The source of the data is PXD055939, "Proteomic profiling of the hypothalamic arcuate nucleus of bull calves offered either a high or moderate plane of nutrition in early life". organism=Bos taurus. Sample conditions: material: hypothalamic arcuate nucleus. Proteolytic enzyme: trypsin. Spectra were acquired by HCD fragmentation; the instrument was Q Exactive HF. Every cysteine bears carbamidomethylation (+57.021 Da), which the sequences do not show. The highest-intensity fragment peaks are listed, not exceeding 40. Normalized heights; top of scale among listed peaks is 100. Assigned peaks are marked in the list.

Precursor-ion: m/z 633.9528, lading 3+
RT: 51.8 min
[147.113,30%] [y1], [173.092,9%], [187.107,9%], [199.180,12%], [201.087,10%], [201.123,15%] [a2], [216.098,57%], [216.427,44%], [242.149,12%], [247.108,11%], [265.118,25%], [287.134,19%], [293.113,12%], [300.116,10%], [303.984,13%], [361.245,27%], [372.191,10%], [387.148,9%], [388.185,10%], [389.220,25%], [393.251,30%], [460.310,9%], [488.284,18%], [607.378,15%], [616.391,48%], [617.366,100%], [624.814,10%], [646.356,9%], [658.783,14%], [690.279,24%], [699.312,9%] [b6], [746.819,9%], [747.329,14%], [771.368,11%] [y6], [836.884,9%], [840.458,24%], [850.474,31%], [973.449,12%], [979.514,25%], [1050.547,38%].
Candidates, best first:
1) DLSHM(ox)VTAEESQYVM(ox)K 60%